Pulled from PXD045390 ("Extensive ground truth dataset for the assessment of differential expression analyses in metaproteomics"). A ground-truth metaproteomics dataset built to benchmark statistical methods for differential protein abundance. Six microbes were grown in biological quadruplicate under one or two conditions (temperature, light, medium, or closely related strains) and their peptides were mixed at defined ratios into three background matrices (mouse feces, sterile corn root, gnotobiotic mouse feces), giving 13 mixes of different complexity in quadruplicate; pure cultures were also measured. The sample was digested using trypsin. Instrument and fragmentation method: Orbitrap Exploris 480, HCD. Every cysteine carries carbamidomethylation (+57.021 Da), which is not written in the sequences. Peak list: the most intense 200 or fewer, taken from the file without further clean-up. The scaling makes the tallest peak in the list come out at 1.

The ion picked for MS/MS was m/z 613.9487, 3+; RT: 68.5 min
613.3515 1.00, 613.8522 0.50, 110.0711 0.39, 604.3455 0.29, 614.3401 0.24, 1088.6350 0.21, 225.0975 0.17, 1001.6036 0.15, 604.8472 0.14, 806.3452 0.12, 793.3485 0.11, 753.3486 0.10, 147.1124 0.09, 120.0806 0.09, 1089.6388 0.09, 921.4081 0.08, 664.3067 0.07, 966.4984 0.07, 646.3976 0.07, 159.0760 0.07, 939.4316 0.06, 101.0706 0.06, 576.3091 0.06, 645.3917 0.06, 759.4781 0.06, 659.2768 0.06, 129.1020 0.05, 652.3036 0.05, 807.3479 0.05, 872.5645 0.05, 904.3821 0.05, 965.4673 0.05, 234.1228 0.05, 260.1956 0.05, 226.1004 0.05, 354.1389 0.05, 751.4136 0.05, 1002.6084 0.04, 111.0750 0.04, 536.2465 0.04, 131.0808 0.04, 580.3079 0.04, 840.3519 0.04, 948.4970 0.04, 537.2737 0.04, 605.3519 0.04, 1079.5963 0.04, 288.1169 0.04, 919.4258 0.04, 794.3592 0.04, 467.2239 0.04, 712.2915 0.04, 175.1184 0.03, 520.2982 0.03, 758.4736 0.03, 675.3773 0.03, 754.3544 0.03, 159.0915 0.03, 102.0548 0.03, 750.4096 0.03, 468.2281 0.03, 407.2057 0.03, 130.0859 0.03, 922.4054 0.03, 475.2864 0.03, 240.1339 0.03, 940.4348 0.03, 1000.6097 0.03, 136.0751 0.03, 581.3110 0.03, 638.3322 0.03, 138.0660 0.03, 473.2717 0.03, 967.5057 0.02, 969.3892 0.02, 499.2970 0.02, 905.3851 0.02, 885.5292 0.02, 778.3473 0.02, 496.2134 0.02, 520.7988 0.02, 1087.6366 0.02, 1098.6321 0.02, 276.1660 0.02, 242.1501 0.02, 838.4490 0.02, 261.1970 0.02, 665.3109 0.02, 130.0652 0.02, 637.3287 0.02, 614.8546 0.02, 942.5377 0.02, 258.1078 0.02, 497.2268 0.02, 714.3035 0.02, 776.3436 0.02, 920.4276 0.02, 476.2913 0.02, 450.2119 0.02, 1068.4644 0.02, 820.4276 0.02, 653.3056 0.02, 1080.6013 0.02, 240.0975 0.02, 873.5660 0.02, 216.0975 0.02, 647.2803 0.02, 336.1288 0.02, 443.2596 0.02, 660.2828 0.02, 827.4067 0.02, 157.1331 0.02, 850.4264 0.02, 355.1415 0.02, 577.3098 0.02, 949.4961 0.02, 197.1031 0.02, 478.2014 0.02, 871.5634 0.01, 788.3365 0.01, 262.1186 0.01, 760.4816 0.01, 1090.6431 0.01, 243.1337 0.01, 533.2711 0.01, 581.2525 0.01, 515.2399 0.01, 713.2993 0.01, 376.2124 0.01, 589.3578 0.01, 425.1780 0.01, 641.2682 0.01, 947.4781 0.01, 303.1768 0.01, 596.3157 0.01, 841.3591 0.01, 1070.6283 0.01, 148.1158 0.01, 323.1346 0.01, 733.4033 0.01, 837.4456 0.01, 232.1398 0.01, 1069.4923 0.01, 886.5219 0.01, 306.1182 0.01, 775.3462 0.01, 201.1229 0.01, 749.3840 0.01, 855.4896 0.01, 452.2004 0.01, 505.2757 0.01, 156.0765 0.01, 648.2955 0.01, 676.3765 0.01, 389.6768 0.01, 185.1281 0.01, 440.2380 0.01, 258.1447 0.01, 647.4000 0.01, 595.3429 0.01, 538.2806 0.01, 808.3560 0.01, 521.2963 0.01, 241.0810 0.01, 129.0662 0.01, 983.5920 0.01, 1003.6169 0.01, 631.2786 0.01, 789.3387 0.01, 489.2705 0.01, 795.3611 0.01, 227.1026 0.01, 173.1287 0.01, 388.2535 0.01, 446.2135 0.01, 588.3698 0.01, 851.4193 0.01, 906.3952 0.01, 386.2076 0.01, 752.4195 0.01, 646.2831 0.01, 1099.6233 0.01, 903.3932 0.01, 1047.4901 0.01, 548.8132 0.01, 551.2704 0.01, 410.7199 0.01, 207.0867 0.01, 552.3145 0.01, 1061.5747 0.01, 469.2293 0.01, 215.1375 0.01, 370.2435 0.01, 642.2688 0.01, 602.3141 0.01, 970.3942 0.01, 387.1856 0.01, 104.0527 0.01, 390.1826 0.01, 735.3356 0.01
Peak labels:
mz,ion
175.1184,y(1)
276.1660,y(2)
407.2057,y(3)
536.2465,y(4)
664.3067,y(5)
793.3485,y(6)
921.4081,y(7)
354.1389,b(3)
425.1780,b(4)
496.2134,b(5)
659.2768,b(6)
806.3452,b(7)
919.4258,b(8)
1047.4901,b(9)
647.2803,y(5)-NH3
903.3932,y(7)-H2O
904.3821,y(7)-NH3
452.2004,y(7)-H2O++
735.3356,y(12)-NH3++
336.1288,b(3)-H2O
478.2014,b(5)-H2O
641.2682,b(6)-H2O
788.3365,b(7)-H2O
515.2399,b(9)-H2O++
102.0548,a(1)
631.2786,a(6)
778.3473,a(7)
101.0706,immonium Q
104.0527,immonium M
110.0711,immonium H
120.0806,immonium F
136.0751,immonium Y
111.0750,immonium H iso1
355.1415,b(3) iso1
642.2688,b(6)-H2O iso1
660.2828,b(6) iso1
665.3109,y(5) iso1
789.3387,b(7)-H2O iso1
794.3592,y(6) iso1
795.3611,y(6) iso2
807.3479,b(7) iso1
808.3560,b(7) iso2
905.3851,y(7)-NH3 iso1
906.3952,y(7)-NH3 iso2
920.4276,b(8) iso1
922.4054,y(7) iso1
Hits:
* ESHAAYFLQEQEMTR, confident
Mods: none; Molecular formula: C79H118N22O27S; Intensity explained: 23%; Backbone bonds with an ion: 12 of 14; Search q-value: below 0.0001; Observed mass: 1838.824 Da; Stretches of unproven order: E1-H3
Likely interfering peptide: HSELLGLSQIK [z=2] - y(1) 147.1124, b(2) 225.0975, y(2) 260.1956, y(3) 388.2535, b(4) 467.2239, y(4) 475.2864, b(5) 580.3079, y(5) 588.3698, b(6) 637.3287, y(6) 645.3917, b(7) 750.4096, y(7) 758.4736, b(8) 837.4456, y(8) 871.5634, y(10) 1087.6366